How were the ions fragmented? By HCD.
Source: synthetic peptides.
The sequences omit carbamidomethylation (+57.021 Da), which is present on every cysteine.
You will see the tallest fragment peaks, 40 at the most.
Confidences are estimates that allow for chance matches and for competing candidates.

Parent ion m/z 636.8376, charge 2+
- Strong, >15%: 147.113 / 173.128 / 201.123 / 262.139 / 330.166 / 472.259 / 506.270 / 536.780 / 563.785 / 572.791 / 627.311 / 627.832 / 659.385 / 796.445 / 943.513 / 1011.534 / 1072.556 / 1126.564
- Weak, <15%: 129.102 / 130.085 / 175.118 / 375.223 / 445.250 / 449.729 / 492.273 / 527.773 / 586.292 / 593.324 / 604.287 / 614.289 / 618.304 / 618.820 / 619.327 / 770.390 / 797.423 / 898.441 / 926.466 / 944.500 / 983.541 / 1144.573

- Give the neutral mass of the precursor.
  Evaluating 2 × (m/z − 1.00728) gives 1271.661 Da.

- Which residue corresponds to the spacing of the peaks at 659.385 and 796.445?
  The match is histidine (H): gap 137.060, residue mass 137.059.

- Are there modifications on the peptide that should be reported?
  Nope.

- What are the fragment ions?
  129.102: y1-H2O | 130.085: y1-NH3 | 147.113: y1 | 173.128: a2 | 201.123: b2 | 262.139: y2 | 330.166: b3 | 375.223: y3 | 449.729: b7(2+) | 472.259: y7(2+) | 506.270: b8(2+) | 527.773: y8-H2O(2+) | 536.780: y8(2+) | 563.785: b9(2+) | 593.324: y9(2+) | 614.289: b5 | 627.832: p-H2O(2+) | 659.385: y5 | 770.390: b6 | 796.445: y6 | 898.441: b7 | 943.513: y7 | 983.541: a8 | 1011.534: b8 | 1072.556: y8 | 1126.564: b9

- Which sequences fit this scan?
  SLEFHRQLDK (confidence 0.99)

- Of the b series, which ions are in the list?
  b2, b3, b5, b6, b7, b8 and b9.

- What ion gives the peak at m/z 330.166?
  The signal at m/z 330.166 is annotated b3: the first 3 residues (SLE), charge 1+.

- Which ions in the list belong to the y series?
  y1, y2, y3, y5, y6, y7, y8 and y9.